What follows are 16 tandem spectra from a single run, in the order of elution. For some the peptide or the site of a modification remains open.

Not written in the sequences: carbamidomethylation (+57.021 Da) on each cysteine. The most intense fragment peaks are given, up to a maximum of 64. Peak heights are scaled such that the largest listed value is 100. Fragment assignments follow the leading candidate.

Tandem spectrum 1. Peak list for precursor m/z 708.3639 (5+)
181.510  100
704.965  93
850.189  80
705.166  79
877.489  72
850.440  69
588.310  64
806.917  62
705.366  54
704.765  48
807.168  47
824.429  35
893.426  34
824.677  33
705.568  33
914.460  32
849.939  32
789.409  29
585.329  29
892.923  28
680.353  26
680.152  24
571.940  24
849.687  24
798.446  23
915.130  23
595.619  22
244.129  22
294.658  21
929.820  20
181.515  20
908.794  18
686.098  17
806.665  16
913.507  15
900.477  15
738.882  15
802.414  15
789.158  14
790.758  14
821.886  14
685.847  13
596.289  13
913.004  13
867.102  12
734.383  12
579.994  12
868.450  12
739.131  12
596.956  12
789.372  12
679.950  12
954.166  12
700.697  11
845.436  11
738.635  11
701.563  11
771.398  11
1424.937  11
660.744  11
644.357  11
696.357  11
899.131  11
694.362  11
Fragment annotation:
- y5, 588.310
- y5^2, 294.658
- y7, 798.446
- y12^2, 644.357
- y17^2, 877.489
- y17^3, 585.329
- y18^2, 913.004
- y27^3, 900.477
- y35^5, 679.950
- b3, 244.129
- b19^3, 571.940
- b20^2, 892.923
- b20^3, 595.619
- p-18^5, 704.765
- p-17^5, 704.965
- y35^5 iso1, 680.152
- y35^5 iso2, 680.353
- p-17^5 iso1, 705.166
- p-17^5 iso2, 705.366
- p-17^5 iso3, 705.568
- b20^2 iso1, 893.426
- y18^2 iso1, 913.507
Peptide: AATAAASHASGTATHAQAHAPAAARPPPPTPLPTSQR, about even, 60%

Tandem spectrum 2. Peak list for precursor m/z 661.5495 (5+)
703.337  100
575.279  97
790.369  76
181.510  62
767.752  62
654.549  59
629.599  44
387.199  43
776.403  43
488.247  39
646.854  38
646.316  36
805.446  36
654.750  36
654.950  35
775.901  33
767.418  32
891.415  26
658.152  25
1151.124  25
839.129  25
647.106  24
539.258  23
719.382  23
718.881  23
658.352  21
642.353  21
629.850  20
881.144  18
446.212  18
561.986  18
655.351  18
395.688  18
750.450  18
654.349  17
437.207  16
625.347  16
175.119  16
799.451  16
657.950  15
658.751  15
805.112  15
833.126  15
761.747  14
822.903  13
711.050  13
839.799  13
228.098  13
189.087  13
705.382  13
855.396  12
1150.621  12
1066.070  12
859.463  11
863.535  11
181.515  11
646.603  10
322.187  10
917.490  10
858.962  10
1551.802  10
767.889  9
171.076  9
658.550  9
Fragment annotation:
- y1, 175.119
- y3, 387.199
- y4, 488.247
- y5, 575.279
- y6, 646.316
- y7, 703.337
- y8, 790.369
- y8^2, 395.688
- y9, 891.415
- y9^2, 446.212
- b3, 322.187
- b13^2, 718.881
- b14^2, 775.901
- b22^2, 1150.621
- b22^3, 767.418
- b23^3, 805.112
- y9-18^2, 437.207
- y30-17^2, 1551.802
- p-18^5, 657.950
- p-17^5, 658.152
- int. TS-18, 171.076
- int. TS, 189.087
- p-17^5 iso1, 658.352
- p-17^5 iso2, 658.550
- p-17^5 iso3, 658.751
- b13^2 iso1, 719.382
- b22^3 iso1, 767.752
- b14^2 iso1, 776.403
- b23^3 iso1, 805.446
- b22^2 iso1, 1151.124
Peptide: LAHGELKETTGWLNPGKPVTIGITSGASTPDR, highly likely, 90%
Modified residues: none
Elemental formula: C145H235N41O47
From protein: 4-hydroxy-3-methylbut-2-enyl diphosphate reductase (CHLRE_08g372950v5, A8JEV9)
Order not shown by the fragments: L1-H3, G4-L13, P15-G22, P30-D31

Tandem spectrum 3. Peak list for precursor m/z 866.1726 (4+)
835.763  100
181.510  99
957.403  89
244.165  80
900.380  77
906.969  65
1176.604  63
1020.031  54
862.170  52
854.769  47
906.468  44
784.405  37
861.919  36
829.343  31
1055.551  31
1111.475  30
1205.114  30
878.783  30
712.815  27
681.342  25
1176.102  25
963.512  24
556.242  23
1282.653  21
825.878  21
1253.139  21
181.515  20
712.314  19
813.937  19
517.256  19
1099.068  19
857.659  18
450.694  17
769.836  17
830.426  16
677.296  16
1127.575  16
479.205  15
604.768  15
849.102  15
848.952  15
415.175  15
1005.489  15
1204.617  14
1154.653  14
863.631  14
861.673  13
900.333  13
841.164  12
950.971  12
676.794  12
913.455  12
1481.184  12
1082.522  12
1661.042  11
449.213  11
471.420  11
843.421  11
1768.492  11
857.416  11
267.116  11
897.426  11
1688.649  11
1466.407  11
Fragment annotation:
- y2, 244.165
- y16^2, 848.952
- y17^2, 906.468
- y19^2, 1020.031
- y20^2, 1055.551
- y21^2, 1099.068
- y22^2, 1127.575
- y23^2, 1176.102
- y23^3, 784.405
- y24^2, 1204.617
- y25^2, 1253.139
- y25^3, 835.763
- y26^3, 854.769
- b9, 829.343
- b9^2, 415.175
- b10, 900.380
- b10^2, 450.694
- b11, 957.403
- b11^2, 479.205
- b13, 1111.475
- b13^2, 556.242
- b14^2, 604.768
- b16^2, 676.794
- b17^2, 712.314
- b19^2, 825.878
- p-18^4, 861.673
- p-17^4, 861.919
- b16^2 iso1, 677.296
- b17^2 iso1, 712.815
- p-17^4 iso1, 862.170
- y17^2 iso1, 906.969
- y23^2 iso1, 1176.604
- y24^2 iso1, 1205.114
Peptide: GRGGDEEGAAGPGPGSANLDADALNYGPRPDALVPK, highly likely, 90%
Modified residues: none
Elemental formula: C146H229N45O53
From protein: Sas10 C-terminal domain-containing protein (CHLRE_09g394399v5, A0A2K3DEF5)
Order not shown by the fragments: G1-A9, N18-L19, A21-V34, P35-K36

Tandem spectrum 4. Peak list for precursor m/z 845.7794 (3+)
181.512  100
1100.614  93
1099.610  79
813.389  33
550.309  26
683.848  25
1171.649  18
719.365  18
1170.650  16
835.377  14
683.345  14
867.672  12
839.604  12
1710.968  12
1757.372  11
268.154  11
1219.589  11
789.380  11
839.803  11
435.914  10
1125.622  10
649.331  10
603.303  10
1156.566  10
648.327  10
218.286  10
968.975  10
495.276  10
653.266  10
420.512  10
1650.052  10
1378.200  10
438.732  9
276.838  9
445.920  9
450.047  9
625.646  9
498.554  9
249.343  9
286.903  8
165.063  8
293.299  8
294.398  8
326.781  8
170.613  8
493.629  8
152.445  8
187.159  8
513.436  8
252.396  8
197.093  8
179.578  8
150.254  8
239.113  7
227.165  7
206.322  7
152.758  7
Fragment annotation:
- y10, 1099.610
- y10^2, 550.309
- y11, 1170.650
- b2, 239.113
- b9^2, 438.732
- b10^2, 495.276
- b14^2, 683.345
- b12-18^2, 603.303
- y10 iso1, 1100.614
- y11 iso1, 1171.649
Peptide: HTVALEAGPLSM(ox)AAAPDSTQALVLR, about even, 60%

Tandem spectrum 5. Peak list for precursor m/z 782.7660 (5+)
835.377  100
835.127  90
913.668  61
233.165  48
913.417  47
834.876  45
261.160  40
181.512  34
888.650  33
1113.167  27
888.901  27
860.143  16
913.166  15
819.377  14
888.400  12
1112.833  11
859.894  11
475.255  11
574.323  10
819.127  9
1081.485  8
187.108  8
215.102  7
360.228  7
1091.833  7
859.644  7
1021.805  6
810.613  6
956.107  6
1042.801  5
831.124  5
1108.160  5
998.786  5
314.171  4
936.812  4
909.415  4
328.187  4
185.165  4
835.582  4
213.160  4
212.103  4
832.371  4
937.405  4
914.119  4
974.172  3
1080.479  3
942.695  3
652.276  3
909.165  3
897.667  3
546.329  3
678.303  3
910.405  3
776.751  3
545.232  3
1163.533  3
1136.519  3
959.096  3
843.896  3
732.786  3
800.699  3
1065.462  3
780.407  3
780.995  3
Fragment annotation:
- y6, 678.303
- y8, 937.405
- y9, 1065.462
- y16^3, 652.276
- y25^3, 998.786
- y27^3, 1080.479
- y28^3, 1112.833
- b2, 261.160
- b3, 360.228
- b4, 475.255
- b5, 574.323
- a2, 233.165
- a5, 546.329
- y28^3 iso1, 1113.167
Peptide: FLVDVPNMEEVVRENIAYHM(ox)AYAHQCVSEASER, about even, 55%; alternatively FLVDVPNM(ox)EEVVRENIAYHMAYAHQCVSEASER, less likely, 35%

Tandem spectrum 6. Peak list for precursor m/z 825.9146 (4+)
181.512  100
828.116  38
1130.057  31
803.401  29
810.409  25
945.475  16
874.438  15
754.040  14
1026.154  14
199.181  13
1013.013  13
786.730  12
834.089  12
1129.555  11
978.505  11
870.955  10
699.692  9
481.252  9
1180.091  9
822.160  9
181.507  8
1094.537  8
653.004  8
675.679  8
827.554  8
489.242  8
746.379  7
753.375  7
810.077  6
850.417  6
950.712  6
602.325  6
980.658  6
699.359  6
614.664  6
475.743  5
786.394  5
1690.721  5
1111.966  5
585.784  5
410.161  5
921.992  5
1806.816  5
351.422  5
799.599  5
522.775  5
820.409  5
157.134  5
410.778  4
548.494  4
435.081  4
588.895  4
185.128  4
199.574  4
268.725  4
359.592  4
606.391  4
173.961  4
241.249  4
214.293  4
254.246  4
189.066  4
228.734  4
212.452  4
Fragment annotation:
- y4, 489.242
- y5, 602.325
- y7, 746.379
- y8, 803.401
- y9, 874.438
- y10, 945.475
- y11^2, 522.775
- b18^2, 870.955
Peptide: SGAPLSLLQHLHSEAGAAVDCAAVAAGGSLNAER, about even, 60%

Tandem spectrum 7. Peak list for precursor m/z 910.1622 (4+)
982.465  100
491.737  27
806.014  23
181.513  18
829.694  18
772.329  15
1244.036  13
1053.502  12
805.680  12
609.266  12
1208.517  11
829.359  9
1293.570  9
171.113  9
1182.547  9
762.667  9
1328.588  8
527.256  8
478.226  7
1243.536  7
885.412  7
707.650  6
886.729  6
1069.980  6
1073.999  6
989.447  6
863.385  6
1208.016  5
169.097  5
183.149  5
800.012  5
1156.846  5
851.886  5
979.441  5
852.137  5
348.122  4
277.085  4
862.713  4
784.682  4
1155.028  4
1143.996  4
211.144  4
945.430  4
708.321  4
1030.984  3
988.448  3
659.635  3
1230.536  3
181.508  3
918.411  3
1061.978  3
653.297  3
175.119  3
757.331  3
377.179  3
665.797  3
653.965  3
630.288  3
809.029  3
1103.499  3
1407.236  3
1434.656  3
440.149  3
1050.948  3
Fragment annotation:
- y1, 175.119
- y3, 377.179
- y4, 478.226
- y5, 609.266
- y6, 772.329
- y7, 885.412
- y8, 982.465
- y8^2, 491.737
- y9, 1053.502
- y9^2, 527.256
- y10, 1182.547
- b2, 171.113
- b9, 945.430
- b21^2, 1155.028
- b24^2, 1328.588
- b25^3, 918.411
- int. PA, 169.097
- int. PL-28, 183.149
- int. PL, 211.144
- int. M(ox)E, 277.085
- int. M(ox)EA, 348.122
- int. YM(ox)E, 440.149
Peptide: AVPAMSMAWLHKDSPMAYASYM(ox)EAPLYMTSDR, about even, 50%; alternatively AVPAMSMAWLHKDSPM(ox)AYASYMEAPLYMTSDR, less likely, 25%; alternatively AVPAM(ox)SMAWLHKDSPMAYASYMEAPLYMTSDR, less likely, 5%; alternatively AVPAMSM(ox)AWLHKDSPMAYASYMEAPLYMTSDR, less likely, 5%

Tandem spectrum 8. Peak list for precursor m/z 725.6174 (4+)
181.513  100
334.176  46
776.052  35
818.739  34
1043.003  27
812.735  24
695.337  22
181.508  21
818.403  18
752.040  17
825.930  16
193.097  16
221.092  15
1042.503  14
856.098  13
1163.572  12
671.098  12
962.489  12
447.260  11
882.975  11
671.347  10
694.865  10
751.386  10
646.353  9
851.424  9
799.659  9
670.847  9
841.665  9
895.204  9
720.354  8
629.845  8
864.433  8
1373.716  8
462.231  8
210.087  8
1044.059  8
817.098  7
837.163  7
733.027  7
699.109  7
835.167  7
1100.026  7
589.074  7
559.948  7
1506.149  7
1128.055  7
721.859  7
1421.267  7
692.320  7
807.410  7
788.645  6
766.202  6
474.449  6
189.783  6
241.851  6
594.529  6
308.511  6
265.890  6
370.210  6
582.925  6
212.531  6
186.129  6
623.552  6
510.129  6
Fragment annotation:
- y12^2, 694.865
- y14^2, 825.930
- y16^2, 962.489
- y17^2, 1042.503
- y17^3, 695.337
- y18^3, 733.027
- y19^3, 752.040
- y21^3, 818.403
- y22^3, 856.098
- b2, 221.092
- b3, 334.176
- b4, 447.260
- b6, 646.353
- a2, 193.097
- int. LQAG, 370.210
- y21^3 iso1, 818.739
- y17^2 iso1, 1043.003
Peptide: GYLLQAGICCLVYMRPDDVATKLDK, highly likely, 90%
Modified residues: only the fixed ones
Elemental formula: C127H207N33O38S3
From protein: Uncharacterized protein (CHLRE_02g099150v5, A8I1Y7)
Order not shown by the fragments: G1-Y2, Q5-A6, C10-L11, V12-Y13, M14-K25

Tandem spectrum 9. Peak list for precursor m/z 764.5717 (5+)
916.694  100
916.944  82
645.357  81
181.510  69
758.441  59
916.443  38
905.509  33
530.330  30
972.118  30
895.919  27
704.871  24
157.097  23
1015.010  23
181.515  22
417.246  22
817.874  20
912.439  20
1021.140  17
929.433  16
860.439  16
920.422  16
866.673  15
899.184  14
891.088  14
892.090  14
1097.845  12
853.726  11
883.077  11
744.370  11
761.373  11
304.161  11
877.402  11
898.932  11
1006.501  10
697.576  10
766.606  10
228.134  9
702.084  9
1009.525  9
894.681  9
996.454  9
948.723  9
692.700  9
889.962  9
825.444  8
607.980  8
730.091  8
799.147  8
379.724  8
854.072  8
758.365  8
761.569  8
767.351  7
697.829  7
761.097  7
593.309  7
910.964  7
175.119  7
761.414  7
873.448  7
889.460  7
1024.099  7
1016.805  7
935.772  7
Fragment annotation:
- y1, 175.119
- y2, 304.161
- y3, 417.246
- y4, 530.330
- y5, 645.357
- y6, 758.441
- y6^2, 379.724
- y7, 905.509
- y17^2, 1015.010
- b2, 157.097
- b3, 228.134
- b7, 767.351
- b9, 996.454
- b16^2, 895.919
- b24^3, 891.088
- b25^3, 929.433
- b26^3, 972.118
- b27^3, 1021.140
- y17-17^2, 1006.501
- b8-18, 877.402
Peptide: GVAECLHQTGCLIVHDPRVPADMNDQFLDLLER, highly likely, 90%
Modified residues: only the fixed ones
Elemental formula: C163H260N48O52S3
From protein: Isopenicillin N synthase-like Fe(2+) 2OG dioxygenase domain-containing protein (CHLRE_13g586400v5, A0A2K3D0Q6)
Order not shown by the fragments: G1-V2, E4-H7, Q8-T9, G10-D16, P17-N24

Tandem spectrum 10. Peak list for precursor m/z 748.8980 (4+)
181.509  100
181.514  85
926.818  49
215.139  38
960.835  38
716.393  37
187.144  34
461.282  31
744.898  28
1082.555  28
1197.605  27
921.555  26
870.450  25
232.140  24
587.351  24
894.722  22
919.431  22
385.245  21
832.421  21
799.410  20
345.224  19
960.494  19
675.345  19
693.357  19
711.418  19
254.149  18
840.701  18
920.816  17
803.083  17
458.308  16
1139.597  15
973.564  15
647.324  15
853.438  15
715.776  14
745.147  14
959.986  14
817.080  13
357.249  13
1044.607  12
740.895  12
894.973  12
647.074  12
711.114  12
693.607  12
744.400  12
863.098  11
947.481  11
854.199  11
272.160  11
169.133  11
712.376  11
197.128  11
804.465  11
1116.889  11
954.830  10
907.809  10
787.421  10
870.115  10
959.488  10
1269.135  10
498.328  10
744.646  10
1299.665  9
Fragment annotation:
- y2, 232.140
- y3, 345.224
- y4, 458.308
- y5, 587.351
- y6, 716.393
- y18^2, 959.488
- y22^2, 1197.605
- y23^3, 832.421
- y24^3, 870.115
- y25^3, 907.809
- y26^3, 926.818
- y27^3, 960.494
- b2, 215.139
- b3, 272.160
- b4, 385.245
- b5, 498.328
- b21^2, 1082.555
- b2-18, 197.128
- b3-18, 254.149
- a2, 187.144
- a4, 357.249
- p-18^4, 744.400
- p-17^4, 744.646
- p-17^4 iso1, 744.898
- p-17^4 iso2, 745.147
- y24^3 iso1, 870.450
- y18^2 iso1, 959.986
- y27^3 iso1, 960.835
Peptide: LTGLLTPEHLTLGPHNGPDAELEELLGR, highly likely, 90%
Modified residues: none
Elemental formula: C132H214N36O43
From protein: EF-hand domain-containing protein (CHLRE_03g144607v5, A0A2K3DV58)
Order not shown by the fragments: P7-L10, T11-E21, G27-R28

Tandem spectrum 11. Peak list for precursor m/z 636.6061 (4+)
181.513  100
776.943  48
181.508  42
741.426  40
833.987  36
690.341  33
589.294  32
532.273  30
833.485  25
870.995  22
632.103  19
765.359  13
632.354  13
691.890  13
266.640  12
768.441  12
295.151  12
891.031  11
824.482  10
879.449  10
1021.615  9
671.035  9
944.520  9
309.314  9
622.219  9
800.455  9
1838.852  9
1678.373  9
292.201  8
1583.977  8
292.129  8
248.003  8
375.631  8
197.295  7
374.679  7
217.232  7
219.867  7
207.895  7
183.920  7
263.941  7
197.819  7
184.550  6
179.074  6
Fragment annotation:
- y6, 532.273
- y6^2, 266.640
- y7, 589.294
- y7^2, 295.151
- y8, 690.341
- y14^2, 691.890
- y15^2, 741.426
- y16^2, 776.943
- y17^2, 833.485
- b3, 292.129
- b7, 765.359
- b16^2, 870.995
- y17-18^2, 824.482
- p-18^4, 632.103
- p-17^4, 632.354
- y17^2 iso1, 833.987
Peptide: YGALLSCLLAVNRPVLLTGPSGSGK, highly likely, 90%
Modified residues: only the fixed ones
Elemental formula: C113H191N31O33S
From protein: AAA+ ATPase domain-containing protein (CHLRE_06g265950v5, A0A2K3DN16)
Order not shown by the fragments: Y1-A3, L4-C7, N12-L16, P20-K25

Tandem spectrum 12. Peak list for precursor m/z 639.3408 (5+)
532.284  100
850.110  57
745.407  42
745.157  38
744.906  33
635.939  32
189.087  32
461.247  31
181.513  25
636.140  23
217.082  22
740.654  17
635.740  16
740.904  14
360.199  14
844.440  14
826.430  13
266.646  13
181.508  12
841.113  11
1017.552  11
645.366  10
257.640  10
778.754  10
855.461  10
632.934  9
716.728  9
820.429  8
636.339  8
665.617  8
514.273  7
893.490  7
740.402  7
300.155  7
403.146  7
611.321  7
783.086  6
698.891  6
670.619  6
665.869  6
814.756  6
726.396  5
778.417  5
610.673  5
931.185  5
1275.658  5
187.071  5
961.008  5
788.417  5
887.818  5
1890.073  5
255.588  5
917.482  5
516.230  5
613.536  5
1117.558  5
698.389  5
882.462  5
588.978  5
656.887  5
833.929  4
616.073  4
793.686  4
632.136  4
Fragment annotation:
- y3, 360.199
- y4, 461.247
- y5, 532.284
- y5^2, 266.646
- y6, 645.366
- y9, 917.482
- y11, 1117.558
- y14^2, 740.904
- y16^2, 833.929
- y25^3, 855.461
- b2, 217.082
- b4, 403.146
- b5, 516.230
- b23^3, 788.417
- b24^3, 826.430
- b25^3, 850.110
- y5-18, 514.273
- y5-18^2, 257.640
- y7-18, 698.389
- a2, 189.087
- p-18^5, 635.740
- p-17^5, 635.939
- int. GE, 187.071
- int. GEI, 300.155
- p-17^5 iso1, 636.140
- p-17^5 iso2, 636.339
Peptide: DTGEILGVHIIGLHAADLIHEASNAIATGQR, highly likely, 90%
Modified residues: none
Elemental formula: C138H226N42O45
From protein: Dihydrolipoyl dehydrogenase (CHLRE_01g016514v5, A0A2K3E5S1)
Order not shown by the fragments: D1-T2, G3-E4, G7-A15, A16-D17, L18-H20, E21-A22, G29-R31

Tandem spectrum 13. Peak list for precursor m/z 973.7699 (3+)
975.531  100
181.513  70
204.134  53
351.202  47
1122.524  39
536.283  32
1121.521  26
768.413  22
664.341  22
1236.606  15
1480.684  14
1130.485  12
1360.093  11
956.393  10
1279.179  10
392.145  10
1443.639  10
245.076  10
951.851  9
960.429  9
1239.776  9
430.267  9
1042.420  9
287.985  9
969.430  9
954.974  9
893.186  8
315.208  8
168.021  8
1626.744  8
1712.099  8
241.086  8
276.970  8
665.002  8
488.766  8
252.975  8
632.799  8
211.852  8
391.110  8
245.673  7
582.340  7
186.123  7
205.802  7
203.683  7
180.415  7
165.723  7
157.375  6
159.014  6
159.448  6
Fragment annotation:
- y2, 204.134
- y3, 351.202
- y5, 536.283
- y6, 664.341
- y10, 1121.521
- y2-18, 186.123
- int. FDE, 392.145
Peptide: EGLGSESMYSGPVFDELDDNLQGQFGK, about even, 60%

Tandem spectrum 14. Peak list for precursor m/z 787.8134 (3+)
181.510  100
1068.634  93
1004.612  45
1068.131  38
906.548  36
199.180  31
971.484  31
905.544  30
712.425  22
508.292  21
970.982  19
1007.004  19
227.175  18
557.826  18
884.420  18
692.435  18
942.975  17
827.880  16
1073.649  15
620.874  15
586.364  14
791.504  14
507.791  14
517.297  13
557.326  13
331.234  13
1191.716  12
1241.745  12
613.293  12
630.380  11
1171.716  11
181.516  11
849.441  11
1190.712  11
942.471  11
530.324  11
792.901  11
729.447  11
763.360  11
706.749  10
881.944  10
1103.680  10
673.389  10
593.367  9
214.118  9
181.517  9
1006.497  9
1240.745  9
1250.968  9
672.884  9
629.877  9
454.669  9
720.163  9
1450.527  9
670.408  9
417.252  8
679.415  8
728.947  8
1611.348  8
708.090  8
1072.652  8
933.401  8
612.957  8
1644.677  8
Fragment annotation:
- y3, 331.234
- y5, 593.367
- y6, 692.435
- y7, 791.504
- y8, 905.544
- y9, 1004.612
- y10, 1103.680
- y11, 1190.712
- y20^2, 1068.131
- y20^3, 712.425
- b2, 227.175
- b10, 1072.652
- b11, 1171.716
- b11^2, 586.364
- b12^2, 629.877
- b13^2, 679.415
- b14^2, 728.947
- b12-18, 1240.745
- b12-18^2, 620.874
- b13-18^2, 670.408
- a2, 199.180
- b12^2 iso1, 630.380
- b14^2 iso1, 729.447
- y20^2 iso1, 1068.634
- y11 iso1, 1191.716
- b12-18 iso1, 1241.745
Peptide: LLPPREVPLGVSVVNVVYVLAK, highly likely, 90%
Modified residues: none
Elemental formula: C112H189N27O28
From protein: Intraflagellar transport protein 122 homolog (IFT122, H9CTG6)
Order not shown by the fragments: P3-G10, Y18-V19, L20-K22

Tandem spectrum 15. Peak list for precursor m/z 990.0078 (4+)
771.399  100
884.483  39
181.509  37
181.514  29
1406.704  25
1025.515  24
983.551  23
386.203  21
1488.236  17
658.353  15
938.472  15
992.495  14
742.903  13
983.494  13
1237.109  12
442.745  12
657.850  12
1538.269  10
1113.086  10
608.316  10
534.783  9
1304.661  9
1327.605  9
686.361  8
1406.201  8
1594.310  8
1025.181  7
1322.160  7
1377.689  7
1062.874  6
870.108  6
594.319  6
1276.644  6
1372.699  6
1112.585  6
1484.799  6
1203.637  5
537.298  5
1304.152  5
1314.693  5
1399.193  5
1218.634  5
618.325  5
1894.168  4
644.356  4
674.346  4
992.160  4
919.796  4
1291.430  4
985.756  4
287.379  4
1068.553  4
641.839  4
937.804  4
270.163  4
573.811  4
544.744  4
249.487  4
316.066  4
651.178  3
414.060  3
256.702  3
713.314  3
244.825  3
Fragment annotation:
- y6, 674.346
- y7, 771.399
- y7^2, 386.203
- y8, 884.483
- y8^2, 442.745
- y9, 983.551
- y10^2, 573.811
- y11, 1203.637
- y23^2, 1237.109
- y25^2, 1322.160
- b10, 1068.553
- b10^2, 534.783
- b11^2, 608.316
- b12, 1314.693
- b12^2, 657.850
- b13^2, 686.361
- b14, 1484.799
- b14^2, 742.903
- b21^2, 1112.585
- b25^2, 1304.152
- b26^2, 1377.689
- b27^2, 1406.201
- b27^3, 937.804
- b28^3, 992.160
- b29^3, 1025.181
- b30^3, 1062.874
- y29-18^2, 1538.269
- p-17^4, 985.756
- b12^2 iso1, 658.353
- b28^3 iso1, 992.495
- b29^3 iso1, 1025.515
- b21^2 iso1, 1113.086
- b25^2 iso1, 1304.661
- b27^2 iso1, 1406.704
Peptide: NPGRLPQTFGFVGLPSGLHFTPNDGFGYVLPGEALER, highly likely, 90%
Modified residues: none
Elemental formula: C183H270N48O51
From protein: Cilia- and flagella-associated protein 74 (CFAP74, D4P3R7)
Order not shown by the fragments: N1-G10, P15-T21, P22-G25, G32-R37

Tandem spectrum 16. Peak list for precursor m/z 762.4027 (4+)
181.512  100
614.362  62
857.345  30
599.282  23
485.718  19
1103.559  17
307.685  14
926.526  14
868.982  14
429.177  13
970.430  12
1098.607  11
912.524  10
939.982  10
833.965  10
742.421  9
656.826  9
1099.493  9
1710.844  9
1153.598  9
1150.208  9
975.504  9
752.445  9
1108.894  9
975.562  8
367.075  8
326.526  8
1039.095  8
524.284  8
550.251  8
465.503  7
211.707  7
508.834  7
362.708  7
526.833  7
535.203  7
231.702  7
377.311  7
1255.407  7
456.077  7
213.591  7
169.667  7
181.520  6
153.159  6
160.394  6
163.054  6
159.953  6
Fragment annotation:
- y6, 614.362
- y6^2, 307.685
- y7, 742.421
- y9, 912.524
- y10, 1098.607
- y16^2, 868.982
- y19^2, 1039.095
- b7, 857.345
- b7^2, 429.177
- b8, 970.430
- b8^2, 485.718
- b10^2, 599.282
- b19^2, 1103.559
- y7-18^2, 362.708
Peptide: HTQVEM(ox)DLQVLAFLVHAWAVQPIAGTR, highly likely, 90%
Modified residues: oxidation on M6
Elemental formula: C138H216N38O38S
From protein: Ion transport domain-containing protein (CHLRE_09g397142v5, A0A2K3DEN8)
Order not shown by the fragments: H1-D7, Q9-V10, A12-A17, P22-R27

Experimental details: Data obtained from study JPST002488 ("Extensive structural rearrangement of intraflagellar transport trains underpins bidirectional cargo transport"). Sample origin: Chlamydomonas reinhardtii. Deciliated cilia cross-linked in situ with 1 mM DSSO, acetone precipitated, reduced, alkylated, digested with trypsin/LysC, C18 desalted, fractionated by Superdex 30 size exclusion chromatography; Orbitrap Eclipse LC-MS with FAIMS at several compensation voltages. Recorded for this sample: strain: CC-4422 (dhc1b-3, mt+); genotype: dhc1b-3 temperature-sensitive dynein-2 heavy chain mutant; material: cilia; treatment: 34 °C for 10 hours, in situ DSSO cross-linking; medium: Tris-acetate-phosphate (TAP); extract: DSSO cross-linked peptides, size exclusion chromatography fraction; fraction: SEC A4. Protein cleavage by trypsin. Run on Orbitrap Eclipse.